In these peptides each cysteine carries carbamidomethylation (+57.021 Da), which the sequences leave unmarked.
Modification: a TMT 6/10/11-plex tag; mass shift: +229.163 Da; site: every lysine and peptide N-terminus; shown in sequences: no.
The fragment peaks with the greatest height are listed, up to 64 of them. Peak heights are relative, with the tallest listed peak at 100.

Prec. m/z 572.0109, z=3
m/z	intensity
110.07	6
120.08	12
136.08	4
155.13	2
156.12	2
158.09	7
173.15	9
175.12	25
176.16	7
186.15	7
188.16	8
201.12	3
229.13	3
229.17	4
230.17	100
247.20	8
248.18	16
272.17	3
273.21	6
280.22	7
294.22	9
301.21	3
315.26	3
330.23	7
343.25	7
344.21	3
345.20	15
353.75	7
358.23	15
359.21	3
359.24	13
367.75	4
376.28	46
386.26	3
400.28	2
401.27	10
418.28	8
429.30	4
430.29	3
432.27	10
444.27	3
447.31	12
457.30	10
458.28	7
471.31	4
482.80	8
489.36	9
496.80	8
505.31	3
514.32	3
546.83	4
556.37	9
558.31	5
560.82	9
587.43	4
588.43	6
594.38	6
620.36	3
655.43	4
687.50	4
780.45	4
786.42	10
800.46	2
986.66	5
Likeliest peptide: KFEEQFAK, probability 99%
Modifications: only the fixed ones
Cleavages seen: 7 of 7
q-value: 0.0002
Order not shown by the fragments: none
Annotated peaks: [(376.28, "y1"), (447.31, "y2"), (594.38, "y3"), (587.43, "b1"), (294.22, "b1^2"), (367.75, "b2^2"), (432.27, "b3^2"), (496.80, "b4^2"), (560.82, "b5^2"), (429.30, "y2-18"), (430.29, "y2-17"), (359.24, "b2-17^2"), (120.08, "Imm-F"), (230.17, "whole tag")]

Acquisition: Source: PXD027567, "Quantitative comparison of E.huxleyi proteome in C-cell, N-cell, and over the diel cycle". Biological source: Emiliania huxleyi. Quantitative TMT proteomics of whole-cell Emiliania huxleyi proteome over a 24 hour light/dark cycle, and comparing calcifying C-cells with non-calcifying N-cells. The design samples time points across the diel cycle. Proteins were subjected to digestion with trypsin. Note that the data were acquired on Q Exactive HF with HCD fragmentation.